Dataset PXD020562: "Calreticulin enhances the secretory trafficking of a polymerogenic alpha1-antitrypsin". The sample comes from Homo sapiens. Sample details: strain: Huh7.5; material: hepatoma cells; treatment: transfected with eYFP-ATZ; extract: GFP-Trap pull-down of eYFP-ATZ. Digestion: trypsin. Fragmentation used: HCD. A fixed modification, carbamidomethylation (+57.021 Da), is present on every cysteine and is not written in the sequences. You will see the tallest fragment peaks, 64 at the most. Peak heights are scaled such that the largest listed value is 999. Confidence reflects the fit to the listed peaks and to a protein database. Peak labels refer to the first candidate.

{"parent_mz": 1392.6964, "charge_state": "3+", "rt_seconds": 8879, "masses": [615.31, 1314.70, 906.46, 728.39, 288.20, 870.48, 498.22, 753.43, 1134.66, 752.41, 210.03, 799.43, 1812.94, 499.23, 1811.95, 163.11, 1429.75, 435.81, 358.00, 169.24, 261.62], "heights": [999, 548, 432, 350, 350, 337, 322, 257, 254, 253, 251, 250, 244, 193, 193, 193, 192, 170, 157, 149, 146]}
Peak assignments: 288.20 = y2; 498.22 = internal-PEGVD; 615.31 = y5; 728.39 = y6; 752.41 = b7; 799.43 = y7; 870.48 = y8; 906.46 = y17++; 1314.70 = y12; 1429.75 = y13; 1811.95 = y17; 1812.94 = y17 isotope
Potential peptides:
1. GILEEPLPSTSSEEEDPLAGISLPEGVDPSFLAALPDDIR (low)